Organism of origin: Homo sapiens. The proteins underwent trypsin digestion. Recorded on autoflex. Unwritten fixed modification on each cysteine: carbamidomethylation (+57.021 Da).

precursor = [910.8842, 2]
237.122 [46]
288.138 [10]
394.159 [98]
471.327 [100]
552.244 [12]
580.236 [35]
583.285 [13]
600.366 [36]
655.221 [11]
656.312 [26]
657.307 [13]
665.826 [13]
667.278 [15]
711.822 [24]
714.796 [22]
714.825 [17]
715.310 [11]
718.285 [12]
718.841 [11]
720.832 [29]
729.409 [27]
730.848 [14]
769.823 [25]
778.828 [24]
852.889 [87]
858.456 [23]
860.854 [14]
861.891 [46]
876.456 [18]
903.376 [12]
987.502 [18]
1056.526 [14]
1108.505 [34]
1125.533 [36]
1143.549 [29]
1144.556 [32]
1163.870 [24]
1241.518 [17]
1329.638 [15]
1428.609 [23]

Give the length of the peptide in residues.
Residues: 14.

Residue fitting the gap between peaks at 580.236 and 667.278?
With a residue mass of 87.032, serine (S) matches the gap of 87.042.

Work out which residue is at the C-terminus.
Lysine, written K.

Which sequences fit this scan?
TYEWSS[Phospho]EEEEPVKK
Chance of being right: 0.95

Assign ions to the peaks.
471.327 is y4, 600.366 is y5 +E, 729.409 is y6 +E, 858.456 is y7 +E, 987.502 is y8 +E, 1241.518 is y10 +SS[Phospho], 778.828 is y12(2+) +EW, 394.159 is b3 +TYE, 580.236 is b4 +W, 667.278 is b5 +S, 1056.526 is y9-H3PO4, 1143.549 is y10-H3PO4, 1329.638 is y11-H3PO4, 769.823 is y12-H2O(2+), 237.122 is a2, 552.244 is a4, 861.891 is precursor-H3PO4(2+), 1144.556 is y10-H3PO4 M+1